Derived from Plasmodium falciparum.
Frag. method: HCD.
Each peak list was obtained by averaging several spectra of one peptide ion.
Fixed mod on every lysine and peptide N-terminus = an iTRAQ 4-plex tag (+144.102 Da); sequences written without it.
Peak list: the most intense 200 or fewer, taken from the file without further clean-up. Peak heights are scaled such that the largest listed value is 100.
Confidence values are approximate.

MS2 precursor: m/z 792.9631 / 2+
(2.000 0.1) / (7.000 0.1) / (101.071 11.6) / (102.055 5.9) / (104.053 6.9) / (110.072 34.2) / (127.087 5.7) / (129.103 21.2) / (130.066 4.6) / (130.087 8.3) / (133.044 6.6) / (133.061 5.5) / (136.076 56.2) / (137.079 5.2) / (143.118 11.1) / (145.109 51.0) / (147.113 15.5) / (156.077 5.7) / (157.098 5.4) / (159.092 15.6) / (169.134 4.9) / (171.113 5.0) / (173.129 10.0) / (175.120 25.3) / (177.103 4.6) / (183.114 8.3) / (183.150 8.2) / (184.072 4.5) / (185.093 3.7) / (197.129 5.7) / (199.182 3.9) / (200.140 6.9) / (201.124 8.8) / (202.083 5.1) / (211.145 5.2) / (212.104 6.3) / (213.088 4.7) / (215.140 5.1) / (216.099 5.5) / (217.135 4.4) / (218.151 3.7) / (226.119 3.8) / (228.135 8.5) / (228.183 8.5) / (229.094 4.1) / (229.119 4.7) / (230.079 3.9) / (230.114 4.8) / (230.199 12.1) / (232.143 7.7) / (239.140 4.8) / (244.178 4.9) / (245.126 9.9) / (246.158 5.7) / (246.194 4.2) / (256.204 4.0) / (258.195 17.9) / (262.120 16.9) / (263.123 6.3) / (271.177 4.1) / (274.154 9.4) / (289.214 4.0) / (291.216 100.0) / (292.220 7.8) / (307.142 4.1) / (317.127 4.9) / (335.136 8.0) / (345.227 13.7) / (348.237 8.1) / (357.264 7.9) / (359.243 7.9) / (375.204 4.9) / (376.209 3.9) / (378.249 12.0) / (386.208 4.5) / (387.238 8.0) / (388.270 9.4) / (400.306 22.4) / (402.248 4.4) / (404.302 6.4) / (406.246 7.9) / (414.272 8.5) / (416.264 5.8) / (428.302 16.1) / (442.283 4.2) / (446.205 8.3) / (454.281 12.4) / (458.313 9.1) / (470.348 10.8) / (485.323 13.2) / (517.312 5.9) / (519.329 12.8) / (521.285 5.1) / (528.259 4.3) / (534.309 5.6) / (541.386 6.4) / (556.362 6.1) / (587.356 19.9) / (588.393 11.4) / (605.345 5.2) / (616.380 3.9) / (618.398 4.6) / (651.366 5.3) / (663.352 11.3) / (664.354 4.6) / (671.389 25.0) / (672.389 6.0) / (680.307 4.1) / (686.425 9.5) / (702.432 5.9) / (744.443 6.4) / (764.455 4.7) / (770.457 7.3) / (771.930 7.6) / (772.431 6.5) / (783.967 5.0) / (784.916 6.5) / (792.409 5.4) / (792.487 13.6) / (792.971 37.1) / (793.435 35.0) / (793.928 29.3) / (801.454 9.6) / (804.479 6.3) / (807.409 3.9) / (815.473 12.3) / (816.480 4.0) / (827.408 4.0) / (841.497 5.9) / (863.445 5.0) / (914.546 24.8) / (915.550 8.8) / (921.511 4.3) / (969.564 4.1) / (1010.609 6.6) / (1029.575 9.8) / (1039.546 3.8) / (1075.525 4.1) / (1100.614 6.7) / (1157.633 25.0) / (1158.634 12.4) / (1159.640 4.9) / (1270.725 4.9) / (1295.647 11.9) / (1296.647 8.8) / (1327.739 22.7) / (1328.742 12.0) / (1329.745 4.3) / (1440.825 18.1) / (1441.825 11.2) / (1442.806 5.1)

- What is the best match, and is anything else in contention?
  #1 LGLGADVAQVTGALR (prob. 0.99)

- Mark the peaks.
  imm. Q	101.071
cleaved tag	145.109
y1	175.120
int. TGA-H2O	212.104
int. GLG	228.135
int. TGA	230.114
a1	230.199
b1	258.195
y2-NH3	271.177
y3	359.243
int. QVTG	386.208
a3	400.306
y4	416.264
b3	428.302
b4	485.323
y5	517.312
b5	556.362
y6	616.380
b6	671.389
b6 M+1	672.389
y7	744.443
b7	770.457
prec-H2O++	783.967
prec++	792.971
y8	815.473
y8 M+1	816.480
b8	841.497
y9	914.546
y9 M+1	915.550
y10	1029.575
y11	1100.614
y12	1157.633
y12 M+1	1158.634
y12 M+2	1159.640
y13	1270.725
y14	1327.739
y14 M+1	1328.742
y14 M+2	1329.745

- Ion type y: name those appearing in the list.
  y1, y3, y4, y5, y6, y7, y8, y9, y10, y11, y12, y13 and y14.

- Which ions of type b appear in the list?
  b1, b3, b4, b5, b6, b7 and b8.

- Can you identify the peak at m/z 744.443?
  mz=744.443; ion=y7; description=the last 7 residues (QVTGALR), charge 1+